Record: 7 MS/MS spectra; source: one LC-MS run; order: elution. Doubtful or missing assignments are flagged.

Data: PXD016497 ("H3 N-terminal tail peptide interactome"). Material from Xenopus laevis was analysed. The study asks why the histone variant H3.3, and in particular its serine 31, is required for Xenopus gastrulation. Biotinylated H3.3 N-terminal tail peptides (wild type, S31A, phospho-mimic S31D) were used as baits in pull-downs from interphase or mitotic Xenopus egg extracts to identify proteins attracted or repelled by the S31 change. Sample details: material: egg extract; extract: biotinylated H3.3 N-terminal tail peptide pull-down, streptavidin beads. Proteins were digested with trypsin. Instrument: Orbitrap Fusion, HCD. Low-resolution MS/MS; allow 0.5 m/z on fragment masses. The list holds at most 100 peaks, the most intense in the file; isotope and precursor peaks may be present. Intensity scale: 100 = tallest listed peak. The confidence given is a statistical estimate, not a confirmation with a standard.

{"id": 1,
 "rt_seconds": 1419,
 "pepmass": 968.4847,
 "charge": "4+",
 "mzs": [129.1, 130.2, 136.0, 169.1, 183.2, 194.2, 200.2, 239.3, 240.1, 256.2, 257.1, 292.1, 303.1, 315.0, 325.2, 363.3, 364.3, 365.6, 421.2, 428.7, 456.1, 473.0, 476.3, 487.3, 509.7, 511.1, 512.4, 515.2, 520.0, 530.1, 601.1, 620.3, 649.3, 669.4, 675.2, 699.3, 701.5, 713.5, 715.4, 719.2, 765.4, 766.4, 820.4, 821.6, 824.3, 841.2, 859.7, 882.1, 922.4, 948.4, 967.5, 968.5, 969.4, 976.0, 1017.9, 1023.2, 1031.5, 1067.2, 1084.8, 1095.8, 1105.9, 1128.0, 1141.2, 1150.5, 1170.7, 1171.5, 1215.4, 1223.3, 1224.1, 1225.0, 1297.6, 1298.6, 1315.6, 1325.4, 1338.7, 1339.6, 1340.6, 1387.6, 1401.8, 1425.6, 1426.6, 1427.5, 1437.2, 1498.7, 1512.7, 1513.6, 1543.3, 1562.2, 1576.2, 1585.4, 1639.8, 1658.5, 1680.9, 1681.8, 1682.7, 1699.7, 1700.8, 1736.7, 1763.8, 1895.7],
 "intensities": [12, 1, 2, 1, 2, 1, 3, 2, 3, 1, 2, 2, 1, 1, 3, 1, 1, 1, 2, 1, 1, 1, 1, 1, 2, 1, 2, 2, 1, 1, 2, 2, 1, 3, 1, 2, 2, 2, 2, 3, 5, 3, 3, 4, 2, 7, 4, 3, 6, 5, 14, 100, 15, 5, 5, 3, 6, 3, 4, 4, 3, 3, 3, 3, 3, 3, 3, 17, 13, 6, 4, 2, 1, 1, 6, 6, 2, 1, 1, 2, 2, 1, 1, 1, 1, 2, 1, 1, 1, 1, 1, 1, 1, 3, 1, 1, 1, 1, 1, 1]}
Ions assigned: 824.3 [y7]; 456.1 [y8 2+]; 1338.7 [y13]; 1512.7 [y15]; 1680.9 [y17]; 841.2 [y17 2+]; 1067.2 [y21 2+]; 1576.2 [y31 2+]; 200.2 [b2]; 363.3 [b3]; 620.3 [b5]; 719.2 [b6]; 820.4 [b7]; 1297.6 [b11]; 649.3 [b11 2+]; 1031.5 [b19 2+]; 1095.8 [b20 2+]; 1315.6 [b25 2+]; 129.1 [y1-H2O]; 183.2 [b2-NH3]; 701.5 [b6-H2O]; 1223.3 [y25 2+ or b23 2+]; 136.0 [imm(Y)]; 1298.6 [b11 isotope]; 1339.6 [y13 isotope]; 1513.6 [y15 isotope]
Interpretation: AQYKEVTGQEYKPGSAPVQKPASSPAATSSNTALYDK with an M+1 precursor, good, 90%
Theoretical neutral mass: 3868.9119 Da
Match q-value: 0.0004
Protein match: Bifunctional glutamate/proline--tRNA ligase (eprs1.S, B1WBE0)
Residues: 780-816

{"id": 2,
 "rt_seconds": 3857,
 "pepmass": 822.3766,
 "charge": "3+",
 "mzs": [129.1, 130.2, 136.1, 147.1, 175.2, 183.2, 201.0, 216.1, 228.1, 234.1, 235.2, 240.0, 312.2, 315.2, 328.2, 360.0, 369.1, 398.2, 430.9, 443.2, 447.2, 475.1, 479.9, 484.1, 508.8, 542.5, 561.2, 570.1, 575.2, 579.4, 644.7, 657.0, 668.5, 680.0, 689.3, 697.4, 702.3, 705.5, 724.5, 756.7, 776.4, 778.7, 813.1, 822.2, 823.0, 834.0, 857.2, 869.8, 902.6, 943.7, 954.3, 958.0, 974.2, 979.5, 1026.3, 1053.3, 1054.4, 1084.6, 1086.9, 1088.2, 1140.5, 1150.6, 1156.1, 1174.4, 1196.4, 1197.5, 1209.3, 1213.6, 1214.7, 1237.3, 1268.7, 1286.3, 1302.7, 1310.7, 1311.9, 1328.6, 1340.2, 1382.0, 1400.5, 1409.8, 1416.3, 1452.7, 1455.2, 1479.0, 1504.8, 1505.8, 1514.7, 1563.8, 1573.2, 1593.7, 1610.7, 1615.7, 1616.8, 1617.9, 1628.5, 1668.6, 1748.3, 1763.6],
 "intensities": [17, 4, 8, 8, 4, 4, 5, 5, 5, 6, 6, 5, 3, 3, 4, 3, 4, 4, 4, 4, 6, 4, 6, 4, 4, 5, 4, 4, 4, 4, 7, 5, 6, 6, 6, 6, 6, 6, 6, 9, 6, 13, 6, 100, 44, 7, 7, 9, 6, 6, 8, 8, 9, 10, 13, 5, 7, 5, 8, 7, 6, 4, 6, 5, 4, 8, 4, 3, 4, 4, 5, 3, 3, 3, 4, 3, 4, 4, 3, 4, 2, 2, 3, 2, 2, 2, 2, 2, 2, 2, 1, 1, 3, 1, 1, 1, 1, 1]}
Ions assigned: -
Interpretation: no reliable match

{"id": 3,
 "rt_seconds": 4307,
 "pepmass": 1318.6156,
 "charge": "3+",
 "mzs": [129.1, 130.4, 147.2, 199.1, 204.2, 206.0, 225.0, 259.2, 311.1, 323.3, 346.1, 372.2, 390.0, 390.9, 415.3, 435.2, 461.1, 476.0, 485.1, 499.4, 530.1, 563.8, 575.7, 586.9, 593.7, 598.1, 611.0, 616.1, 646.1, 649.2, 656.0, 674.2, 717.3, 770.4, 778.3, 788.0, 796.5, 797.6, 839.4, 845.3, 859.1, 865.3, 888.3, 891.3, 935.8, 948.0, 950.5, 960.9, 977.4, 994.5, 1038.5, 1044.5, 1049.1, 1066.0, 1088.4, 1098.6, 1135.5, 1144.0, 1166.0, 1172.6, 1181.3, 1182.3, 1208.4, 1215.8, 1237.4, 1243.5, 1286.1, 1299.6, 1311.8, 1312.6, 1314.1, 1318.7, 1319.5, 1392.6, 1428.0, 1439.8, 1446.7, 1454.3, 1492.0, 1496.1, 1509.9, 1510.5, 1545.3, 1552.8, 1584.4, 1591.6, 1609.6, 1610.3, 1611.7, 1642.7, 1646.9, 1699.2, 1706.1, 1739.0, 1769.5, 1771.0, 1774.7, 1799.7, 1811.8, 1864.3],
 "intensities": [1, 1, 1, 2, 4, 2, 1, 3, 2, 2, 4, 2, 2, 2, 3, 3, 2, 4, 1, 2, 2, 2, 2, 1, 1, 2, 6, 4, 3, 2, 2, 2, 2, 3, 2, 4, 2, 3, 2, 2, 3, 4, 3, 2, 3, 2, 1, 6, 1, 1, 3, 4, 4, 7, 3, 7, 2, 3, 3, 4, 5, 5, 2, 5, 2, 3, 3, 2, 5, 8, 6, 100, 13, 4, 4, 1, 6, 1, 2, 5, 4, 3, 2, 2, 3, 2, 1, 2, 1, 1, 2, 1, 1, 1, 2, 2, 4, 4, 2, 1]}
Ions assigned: 147.2 [y1]; 204.2 [y2]; 390.0 [y4]; 461.1 [y5]; 865.3 [y8]; 611.0 [y11 2+]; 960.9 [y17 2+]; 1646.9 [y29 2+]; 845.3 [b15 2+]; 1181.3 [b21 2+]; 129.1 [y1-H2O]; 372.2 [y4-H2O]; 199.1 [a2]; 1312.6 [precursor-H2O 3+]
Interpretation: LLISMCQGNRDESQNVNMQQAEQDAQRLYQAGEGK with an M+1 precursor, tentative, 60%

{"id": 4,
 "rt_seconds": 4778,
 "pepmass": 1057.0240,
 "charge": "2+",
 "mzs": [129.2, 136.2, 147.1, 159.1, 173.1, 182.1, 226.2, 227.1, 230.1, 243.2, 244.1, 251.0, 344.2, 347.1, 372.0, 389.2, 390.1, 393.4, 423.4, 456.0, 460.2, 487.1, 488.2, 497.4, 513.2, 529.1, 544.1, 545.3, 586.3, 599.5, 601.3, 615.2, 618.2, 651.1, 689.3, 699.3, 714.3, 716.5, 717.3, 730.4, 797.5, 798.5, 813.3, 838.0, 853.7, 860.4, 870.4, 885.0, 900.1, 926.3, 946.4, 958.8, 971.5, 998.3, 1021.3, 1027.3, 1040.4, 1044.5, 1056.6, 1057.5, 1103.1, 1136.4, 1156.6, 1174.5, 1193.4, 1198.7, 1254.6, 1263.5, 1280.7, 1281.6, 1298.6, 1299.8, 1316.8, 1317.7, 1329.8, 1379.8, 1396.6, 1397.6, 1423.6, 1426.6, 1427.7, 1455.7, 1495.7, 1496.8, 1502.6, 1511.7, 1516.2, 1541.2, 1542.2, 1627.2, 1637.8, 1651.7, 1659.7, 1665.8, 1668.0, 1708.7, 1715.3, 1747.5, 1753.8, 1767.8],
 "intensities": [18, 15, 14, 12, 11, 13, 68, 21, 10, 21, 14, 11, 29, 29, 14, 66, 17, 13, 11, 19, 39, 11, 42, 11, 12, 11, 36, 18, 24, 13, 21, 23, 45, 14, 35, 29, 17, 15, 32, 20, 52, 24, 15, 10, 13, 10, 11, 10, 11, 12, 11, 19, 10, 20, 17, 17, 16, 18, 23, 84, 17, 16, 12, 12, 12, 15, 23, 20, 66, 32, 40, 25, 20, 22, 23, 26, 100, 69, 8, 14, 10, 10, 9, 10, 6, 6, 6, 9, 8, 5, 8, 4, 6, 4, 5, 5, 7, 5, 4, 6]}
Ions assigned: 147.1 [y1]; 601.3 [y5]; 797.5 [y7]; 1136.4 [y10]; 1396.6 [y12]; 1495.7 [y13]; 159.1 [b2]; 230.1 [b3]; 618.2 [b6]; 717.3 [b7]; 243.2 [y2-NH3]; 699.3 [b7-H2O]; 689.3 [a7]; 1298.6 [y12-H3PO4 or b12-H2O]; 136.2 [imm(Y)]; 798.5 [y7 isotope]; 1397.6 [y12 isotope]; 1496.8 [y13 isotope]
Interpretation: TGAPQYVPYGTT(ph)PVNLNIK, good, 85% / TGAPQYVPYGT(ph)TPVNLNIK, speculative, 15%
Theoretical neutral mass: 2112.0293 Da

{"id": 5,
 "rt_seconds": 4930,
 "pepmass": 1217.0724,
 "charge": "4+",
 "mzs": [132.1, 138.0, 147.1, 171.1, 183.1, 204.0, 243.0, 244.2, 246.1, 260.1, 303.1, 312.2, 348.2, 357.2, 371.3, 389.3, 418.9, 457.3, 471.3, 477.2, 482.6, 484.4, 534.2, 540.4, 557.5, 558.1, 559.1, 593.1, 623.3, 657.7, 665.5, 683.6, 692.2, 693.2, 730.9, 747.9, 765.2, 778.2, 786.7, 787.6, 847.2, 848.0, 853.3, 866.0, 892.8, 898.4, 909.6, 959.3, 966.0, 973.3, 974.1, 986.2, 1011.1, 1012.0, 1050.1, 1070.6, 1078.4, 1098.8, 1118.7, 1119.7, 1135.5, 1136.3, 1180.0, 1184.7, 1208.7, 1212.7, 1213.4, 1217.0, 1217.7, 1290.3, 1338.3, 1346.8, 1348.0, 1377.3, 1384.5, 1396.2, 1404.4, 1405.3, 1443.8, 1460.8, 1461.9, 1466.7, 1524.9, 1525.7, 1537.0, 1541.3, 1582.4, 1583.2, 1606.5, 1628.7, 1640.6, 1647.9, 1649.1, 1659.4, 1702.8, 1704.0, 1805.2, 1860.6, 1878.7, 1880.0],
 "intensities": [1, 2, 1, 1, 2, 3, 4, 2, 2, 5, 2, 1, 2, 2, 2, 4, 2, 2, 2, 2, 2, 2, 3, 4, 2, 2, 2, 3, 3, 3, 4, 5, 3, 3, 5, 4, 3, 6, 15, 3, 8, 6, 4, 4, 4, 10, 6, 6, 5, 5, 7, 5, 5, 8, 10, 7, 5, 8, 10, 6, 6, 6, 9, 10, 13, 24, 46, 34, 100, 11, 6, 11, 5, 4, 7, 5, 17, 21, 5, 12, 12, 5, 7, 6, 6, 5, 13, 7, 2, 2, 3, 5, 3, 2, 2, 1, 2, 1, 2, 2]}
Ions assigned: 623.3 [y4]; 312.2 [y4 2+]; 1050.1 [y16 2+]; 1118.7 [y17 2+]; 1290.3 [y20 2+]; 1346.8 [y21 2+]; 898.4 [y21 3+]; 1404.4 [y22 2+]; 1460.8 [y23 2+]; 1524.9 [y24 2+]; 1582.4 [y25 2+]; 1647.9 [y26 2+]; 1213.4 [y29 3+]; 260.1 [b2]; 665.5 [b11 2+]; 1443.8 [b12]; 786.7 [b13 2+]; 1702.8 [b14]; 909.6 [b15 2+]; 973.3 [b16 2+]; 1384.5 [b23 2+]; 477.2 [y3-NH3]; 243.0 [b2-NH3]; 371.3 [b3-NH3]; 1212.7 [precursor-H2O 4+]
Interpretation: MQQCLRPEELTNQMN(deam)QIDLNTQHEQLEESYQQLVEEYRR, tentative, 45% / MQQCLRPEELTNQMNQIDLNTQHEQLEESYQQLVEEYRR with an M+1 precursor, speculative, 20% / MQQCLRPEELTNQMNQ(deam)IDLNTQHEQLEESYQQLVEEYRR, speculative, 20%

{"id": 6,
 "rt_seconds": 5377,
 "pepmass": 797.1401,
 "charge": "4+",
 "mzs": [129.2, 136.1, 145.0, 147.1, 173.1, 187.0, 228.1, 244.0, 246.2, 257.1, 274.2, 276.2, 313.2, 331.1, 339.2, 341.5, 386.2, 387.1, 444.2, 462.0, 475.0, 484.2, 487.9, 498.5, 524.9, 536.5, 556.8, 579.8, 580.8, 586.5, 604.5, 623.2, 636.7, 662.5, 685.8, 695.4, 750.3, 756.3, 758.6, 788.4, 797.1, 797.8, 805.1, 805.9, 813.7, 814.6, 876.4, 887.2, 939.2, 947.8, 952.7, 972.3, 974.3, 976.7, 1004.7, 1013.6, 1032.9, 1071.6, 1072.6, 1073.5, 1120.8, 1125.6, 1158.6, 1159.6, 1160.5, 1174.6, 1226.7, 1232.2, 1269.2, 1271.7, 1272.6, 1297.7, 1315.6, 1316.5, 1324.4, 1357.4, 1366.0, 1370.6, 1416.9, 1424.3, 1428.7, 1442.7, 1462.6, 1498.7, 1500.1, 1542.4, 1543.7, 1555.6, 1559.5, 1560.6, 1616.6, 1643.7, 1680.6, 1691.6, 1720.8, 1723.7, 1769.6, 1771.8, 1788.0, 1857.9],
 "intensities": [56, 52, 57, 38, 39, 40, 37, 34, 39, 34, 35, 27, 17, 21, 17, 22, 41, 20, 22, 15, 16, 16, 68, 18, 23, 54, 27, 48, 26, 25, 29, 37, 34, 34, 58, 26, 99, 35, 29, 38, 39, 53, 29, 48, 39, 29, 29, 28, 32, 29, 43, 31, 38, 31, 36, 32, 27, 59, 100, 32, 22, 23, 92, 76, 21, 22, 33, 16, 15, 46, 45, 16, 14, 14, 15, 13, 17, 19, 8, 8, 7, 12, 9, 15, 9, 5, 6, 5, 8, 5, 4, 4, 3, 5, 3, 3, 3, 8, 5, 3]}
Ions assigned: 147.1 [y1]; 246.2 [y2]; 974.3 [y8]; 487.9 [y8 2+]; 1071.6 [y9]; 536.5 [y9 2+]; 1158.6 [y10]; 579.8 [y10 2+]; 1271.7 [y11]; 1370.6 [y12]; 685.8 [y12 2+]; 1498.7 [y14]; 813.7 [y15 2+]; 952.7 [y26 3+]; 145.0 [b2]; 274.2 [b3]; 331.1 [b4]; 462.0 [b5]; 788.4 [b8]; 228.1 [y2-H2O]; 805.1 [y15-H2O 2+]; 313.2 [b4-H2O]; 444.2 [b5-H2O]; 1324.4 [b13-NH3]; 876.4 [b25 3+ or y25-H3PO4 3+]; 136.1 [imm(Y)]; 1159.6 [y10 isotope]; 1272.6 [y11 isotope]
Interpretation: SGEGMGIRLDS(ph)ASAFQGAVISPHYDSLLVK, tentative, 50% / SGEGMGIRLDSAS(ph)AFQGAVISPHYDSLLVK, tentative, 45%

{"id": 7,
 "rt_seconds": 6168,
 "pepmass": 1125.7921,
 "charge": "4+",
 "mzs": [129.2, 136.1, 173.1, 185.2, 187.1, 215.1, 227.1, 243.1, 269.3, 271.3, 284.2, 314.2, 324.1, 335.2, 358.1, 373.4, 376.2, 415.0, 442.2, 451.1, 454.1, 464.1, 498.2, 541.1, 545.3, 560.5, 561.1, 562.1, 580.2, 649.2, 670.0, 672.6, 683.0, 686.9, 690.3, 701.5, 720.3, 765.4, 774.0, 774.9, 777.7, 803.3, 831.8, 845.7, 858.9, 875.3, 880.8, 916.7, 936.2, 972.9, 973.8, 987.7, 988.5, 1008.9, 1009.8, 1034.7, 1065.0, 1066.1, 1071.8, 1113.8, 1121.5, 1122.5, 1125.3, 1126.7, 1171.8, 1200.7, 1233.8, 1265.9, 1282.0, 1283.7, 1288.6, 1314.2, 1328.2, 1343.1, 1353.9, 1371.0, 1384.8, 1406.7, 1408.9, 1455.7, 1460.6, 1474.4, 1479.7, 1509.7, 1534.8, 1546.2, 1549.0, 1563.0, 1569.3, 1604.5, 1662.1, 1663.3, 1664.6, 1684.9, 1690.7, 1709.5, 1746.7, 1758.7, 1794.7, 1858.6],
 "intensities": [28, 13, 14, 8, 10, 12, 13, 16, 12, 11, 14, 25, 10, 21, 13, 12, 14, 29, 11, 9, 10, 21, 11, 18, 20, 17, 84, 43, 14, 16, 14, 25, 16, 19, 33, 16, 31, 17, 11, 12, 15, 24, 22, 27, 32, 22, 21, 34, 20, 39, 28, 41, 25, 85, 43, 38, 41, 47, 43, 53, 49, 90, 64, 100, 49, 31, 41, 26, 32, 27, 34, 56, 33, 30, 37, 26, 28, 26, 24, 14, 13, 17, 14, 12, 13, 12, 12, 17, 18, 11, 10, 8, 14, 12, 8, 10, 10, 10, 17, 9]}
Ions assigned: 335.2 [y3]; 464.1 [y4]; 561.1 [y5]; 690.3 [y6]; 803.3 [y7]; 987.7 [y9]; 1288.6 [y12]; 774.0 [y14 2+]; 1690.7 [y16]; 1474.4 [y27 2+]; 1282.0 [y34 3+]; 243.1 [b2]; 314.2 [b3]; 916.7 [b16 2+]; 972.9 [b17 2+]; 1008.9 [b18 2+]; 1171.8 [b31 3+]; 129.2 [y1-H2O]; 187.1 [y2-NH3]; 1534.8 [b13-H2O]; 215.1 [a2]; 1065.0 [b19 2+ or y19 2+]; 136.1 [imm(Y)]; 988.5 [y9 isotope]
Interpretation: IEALQTHDNHMVYHAALALIEKYFSGEEADDIALEPEMGK with an M+1 precursor, good, 85%
Theoretical neutral mass: 4498.1461 Da